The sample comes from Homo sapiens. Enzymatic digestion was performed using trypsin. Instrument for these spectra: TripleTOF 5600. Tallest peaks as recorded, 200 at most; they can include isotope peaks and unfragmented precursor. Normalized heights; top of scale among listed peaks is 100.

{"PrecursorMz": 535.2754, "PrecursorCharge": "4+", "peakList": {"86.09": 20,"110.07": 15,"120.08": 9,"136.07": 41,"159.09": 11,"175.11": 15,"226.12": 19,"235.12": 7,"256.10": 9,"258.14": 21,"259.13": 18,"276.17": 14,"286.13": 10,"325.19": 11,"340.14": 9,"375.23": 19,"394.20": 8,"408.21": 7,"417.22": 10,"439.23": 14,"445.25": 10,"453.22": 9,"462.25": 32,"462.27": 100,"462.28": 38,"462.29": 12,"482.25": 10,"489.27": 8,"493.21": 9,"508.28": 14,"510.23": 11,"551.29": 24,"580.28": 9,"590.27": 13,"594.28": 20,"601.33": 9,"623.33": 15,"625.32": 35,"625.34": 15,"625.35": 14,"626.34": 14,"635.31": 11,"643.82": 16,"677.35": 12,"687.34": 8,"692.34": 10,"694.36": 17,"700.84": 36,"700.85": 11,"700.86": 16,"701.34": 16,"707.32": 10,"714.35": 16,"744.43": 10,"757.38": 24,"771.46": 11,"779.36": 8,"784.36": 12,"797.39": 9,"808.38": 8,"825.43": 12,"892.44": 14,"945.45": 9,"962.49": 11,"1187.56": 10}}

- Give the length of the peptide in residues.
  Length: 18 residues.

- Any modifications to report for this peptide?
  No, none.

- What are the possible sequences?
  WSVHIAMHPQVNIYSVTR (99%)

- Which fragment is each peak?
  86.09 [imm(L/I)], 259.13 [y2-NH3+], 276.17 [y2+], 325.19 [internal PQV], 375.23 [y3+], 445.25 [y4-NH3+], 453.22 [internal HIAM], 462.27 [y4+], 482.25 [y12+++], 510.23 [b4+], 594.28 [b10++], 623.33 [b5+], 625.34 [y5+], 635.31 [b11-NH3++], 643.82 [b11++], 692.34 [b12-NH3++], 694.36 [b6+], 700.85 [b12++], 714.35 [y12-NH3++], 757.38 [b13++], 962.49 [b8+], 1187.56 [b10+]